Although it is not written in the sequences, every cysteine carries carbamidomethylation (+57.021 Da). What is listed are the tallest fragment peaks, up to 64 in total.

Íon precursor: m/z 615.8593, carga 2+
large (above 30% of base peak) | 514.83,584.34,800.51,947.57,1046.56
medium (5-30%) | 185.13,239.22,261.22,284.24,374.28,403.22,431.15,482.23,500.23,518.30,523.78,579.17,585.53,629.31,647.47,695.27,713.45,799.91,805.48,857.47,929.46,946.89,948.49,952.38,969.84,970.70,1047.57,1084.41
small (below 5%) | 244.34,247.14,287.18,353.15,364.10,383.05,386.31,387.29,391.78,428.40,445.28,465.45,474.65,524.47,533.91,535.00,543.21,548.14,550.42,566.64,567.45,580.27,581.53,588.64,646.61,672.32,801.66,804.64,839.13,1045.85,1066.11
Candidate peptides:
1. LAVFSQ(deam)PIINK	0.99
Mods: deamidation on Q6 | Chemical formula: C58H95N13O16 | Calculated monoisotopic mass: 1229.7020 Da | Precursor error: +1.7 ppm | Matched intensity: 74% | Backbone bonds with an ion: 7 of 10 | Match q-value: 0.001 | Protein match: Ryanodine receptor 2 (Ryr2, E9Q401) | Observed mass: 1229.704 Da | Order not fixed by the main ion series: L1-A2, P7-I8, N10-K11
Labelled peaks: 800.51 is y7+ | 947.57 is y8+ | 584.34 is y5+ | 1046.56 is y9+ | 514.83 is y9-H2O++ | 523.78 is y9++ | 713.45 is y6+ | 647.47 is b6+ | 261.22 is y2+ | 403.22 is a4+ | 970.70 is b9+ | 948.49 is y8+ M+1 | 431.15 is b4+ | 284.24 is b3+ | 629.31 is b6-H2O+ | 1047.57 is y9+ M+1 | 585.53 is y5+ M+1 | 500.23 is b5-H2O+ | 518.30 is b5+ | 929.46 is y8-H2O+ | 185.13 is b2+ | 374.28 is y3+ | 857.47 is b8+ | 801.66 is y7+ M+1

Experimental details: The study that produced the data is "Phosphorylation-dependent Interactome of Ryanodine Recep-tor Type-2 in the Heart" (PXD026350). The material is from Mus musculus. The sample: material: heart ventricle lysate; treatment: anti-RyR2 antibody. Digestion: trypsin. MS/MS on LTQ Orbitrap Discovery, fragmentation by CID. MS2 resolution: low (0.5 m/z tolerance).